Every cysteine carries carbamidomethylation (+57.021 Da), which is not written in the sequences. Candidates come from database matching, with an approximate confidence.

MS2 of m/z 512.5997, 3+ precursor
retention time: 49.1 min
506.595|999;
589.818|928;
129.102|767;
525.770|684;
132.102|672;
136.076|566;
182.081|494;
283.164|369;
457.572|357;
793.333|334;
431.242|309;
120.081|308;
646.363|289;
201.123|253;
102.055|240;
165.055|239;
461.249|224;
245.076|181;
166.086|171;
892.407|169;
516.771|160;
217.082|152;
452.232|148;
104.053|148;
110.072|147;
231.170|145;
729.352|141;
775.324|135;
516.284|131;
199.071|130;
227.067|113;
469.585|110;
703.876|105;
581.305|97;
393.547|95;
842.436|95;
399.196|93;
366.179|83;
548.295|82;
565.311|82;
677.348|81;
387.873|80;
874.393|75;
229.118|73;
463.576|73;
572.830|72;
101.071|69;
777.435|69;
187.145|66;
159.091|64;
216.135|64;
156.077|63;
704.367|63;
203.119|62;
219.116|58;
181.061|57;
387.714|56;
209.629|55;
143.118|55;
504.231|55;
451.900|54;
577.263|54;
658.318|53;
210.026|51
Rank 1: EDIKENLESRRF (0.99)
Mods: none | Elemental formula: C65H106N20O23 | Precursor mass error: +2.1 ppm | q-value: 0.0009 | Organism: Homo sapiens
Fragment matches: 102.06 is a1 | 120.08 is immonium F | 166.09 is y1 | 201.12 is internal-DI-CO | 217.08 is a2 | 227.07 is b2-H2O | 229.12 is internal-DI | 245.08 is b2 | 283.16 is y4++ | 393.55 is y9+++ | 431.24 is y10+++ | 461.25 is y7++ | 469.59 is y11+++ | 506.60 is parent-H2O+++ | 516.77 is y8-H2O++ | 525.77 is y8++ | 548.30 is y4-NH3 | 565.31 is y4 | 581.31 is y9-NH3++ | 589.82 is y9++ | 646.36 is y10++ | 677.35 is y5-NH3 | 703.88 is y11++ | 729.35 is b6 | 842.44 is b7

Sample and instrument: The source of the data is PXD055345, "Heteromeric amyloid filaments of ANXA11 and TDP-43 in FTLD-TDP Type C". Source species: Homo sapiens. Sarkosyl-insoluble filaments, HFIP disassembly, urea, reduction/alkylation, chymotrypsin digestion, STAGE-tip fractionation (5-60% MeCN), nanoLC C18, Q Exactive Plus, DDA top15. The sample: material: prefrontal cortex, sarkosyl-insoluble filament extract; clinical group: FTLD-TDP type C; extract: sarkosyl-insoluble, chymotrypsin digest; fraction: 1. Proteins were proteolysed with chymotrypsin. MS/MS on Q Exactive Plus, fragmentation by HCD.